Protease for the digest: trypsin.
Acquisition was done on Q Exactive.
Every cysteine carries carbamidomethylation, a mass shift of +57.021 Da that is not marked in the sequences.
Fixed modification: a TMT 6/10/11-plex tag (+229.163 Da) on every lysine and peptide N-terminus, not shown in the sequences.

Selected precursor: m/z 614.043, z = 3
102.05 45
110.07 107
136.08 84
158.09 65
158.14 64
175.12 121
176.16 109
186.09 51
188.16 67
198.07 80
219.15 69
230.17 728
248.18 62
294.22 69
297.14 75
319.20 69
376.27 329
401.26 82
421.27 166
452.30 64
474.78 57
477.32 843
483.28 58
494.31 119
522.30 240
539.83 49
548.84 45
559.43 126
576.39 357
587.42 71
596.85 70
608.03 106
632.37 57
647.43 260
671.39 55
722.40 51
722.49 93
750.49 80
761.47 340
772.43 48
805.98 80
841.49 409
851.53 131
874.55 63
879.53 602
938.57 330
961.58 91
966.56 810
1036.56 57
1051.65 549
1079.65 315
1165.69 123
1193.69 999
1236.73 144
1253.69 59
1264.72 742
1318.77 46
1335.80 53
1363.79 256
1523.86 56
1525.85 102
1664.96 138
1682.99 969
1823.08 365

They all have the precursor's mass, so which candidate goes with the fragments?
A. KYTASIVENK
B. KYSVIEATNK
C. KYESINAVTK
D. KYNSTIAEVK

C

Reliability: very strong, 99%
Fragment ions:
1193.69  b6
477.32  y2
966.56  b4
1264.72  b7
230.17  intact tag
879.53  b3
1051.65  a5
576.39  y3
761.47  y5
938.57  a4
376.27  y1
1079.65  b5
647.43  y4
1363.79  b8
1236.73  a7
851.53  a3
559.43  a1
1165.69  a6
608.03  prec-H2O(3+)
722.49  a2
961.58  y7
136.08  imm(Y)
750.49  b2
587.42  b1
294.22  b1(2+)
158.09  int(NA-CO)
874.55  y6
1253.69  y9
474.78  b4-H2O(2+)
1335.80  a8
186.09  int(NA)
102.05  imm(E)